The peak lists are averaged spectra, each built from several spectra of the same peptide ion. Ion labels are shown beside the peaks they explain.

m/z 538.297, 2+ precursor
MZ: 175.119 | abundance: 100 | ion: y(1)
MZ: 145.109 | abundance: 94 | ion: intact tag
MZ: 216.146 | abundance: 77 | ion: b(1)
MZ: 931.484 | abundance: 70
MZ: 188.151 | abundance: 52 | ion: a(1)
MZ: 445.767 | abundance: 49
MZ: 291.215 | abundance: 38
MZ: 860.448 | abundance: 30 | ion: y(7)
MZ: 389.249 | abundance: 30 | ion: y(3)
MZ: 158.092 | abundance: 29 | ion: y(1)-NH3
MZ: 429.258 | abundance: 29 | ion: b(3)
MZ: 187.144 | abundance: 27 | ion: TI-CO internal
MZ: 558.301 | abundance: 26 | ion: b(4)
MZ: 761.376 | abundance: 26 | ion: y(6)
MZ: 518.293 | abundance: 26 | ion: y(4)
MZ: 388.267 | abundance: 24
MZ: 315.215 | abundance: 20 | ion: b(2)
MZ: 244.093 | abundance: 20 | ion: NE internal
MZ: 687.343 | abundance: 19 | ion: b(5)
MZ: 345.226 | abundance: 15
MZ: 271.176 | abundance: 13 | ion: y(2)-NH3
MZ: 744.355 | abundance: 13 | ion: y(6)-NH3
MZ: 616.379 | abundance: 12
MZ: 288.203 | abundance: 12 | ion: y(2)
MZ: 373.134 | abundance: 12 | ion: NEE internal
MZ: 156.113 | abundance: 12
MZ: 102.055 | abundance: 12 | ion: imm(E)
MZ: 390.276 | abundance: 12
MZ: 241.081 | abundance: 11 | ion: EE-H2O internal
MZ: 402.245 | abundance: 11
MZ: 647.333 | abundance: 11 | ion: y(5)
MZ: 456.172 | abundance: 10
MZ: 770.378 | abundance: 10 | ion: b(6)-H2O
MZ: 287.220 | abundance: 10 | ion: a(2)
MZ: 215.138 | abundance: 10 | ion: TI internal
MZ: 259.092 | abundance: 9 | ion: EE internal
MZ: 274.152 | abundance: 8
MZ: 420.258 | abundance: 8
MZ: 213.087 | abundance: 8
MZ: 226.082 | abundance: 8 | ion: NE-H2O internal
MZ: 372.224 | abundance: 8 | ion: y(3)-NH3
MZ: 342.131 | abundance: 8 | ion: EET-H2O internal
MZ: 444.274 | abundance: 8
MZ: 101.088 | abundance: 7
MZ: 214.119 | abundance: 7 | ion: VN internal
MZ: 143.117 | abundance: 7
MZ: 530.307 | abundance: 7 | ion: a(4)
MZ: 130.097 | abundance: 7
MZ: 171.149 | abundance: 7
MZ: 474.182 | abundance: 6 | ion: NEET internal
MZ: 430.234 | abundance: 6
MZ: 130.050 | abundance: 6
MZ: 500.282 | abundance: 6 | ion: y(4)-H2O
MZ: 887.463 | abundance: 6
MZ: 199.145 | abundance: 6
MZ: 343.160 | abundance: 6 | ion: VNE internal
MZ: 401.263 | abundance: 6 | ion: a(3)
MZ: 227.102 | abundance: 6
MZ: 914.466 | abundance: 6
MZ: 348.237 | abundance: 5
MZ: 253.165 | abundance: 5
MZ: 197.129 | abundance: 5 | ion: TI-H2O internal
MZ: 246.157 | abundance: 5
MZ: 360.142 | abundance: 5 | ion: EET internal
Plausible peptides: {"[+144.1021]-AVNEETIR": "99%"}
Elemental formula: C42[13C]3H78N13[15N]O16 | Monoisotopic mass: 1074.5791 Da | Matched intensity: 69% | Backbone bonds with an ion: 7 of 7

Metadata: Material from Arabidopsis thaliana was analysed. Precursors were fragmented using HCD.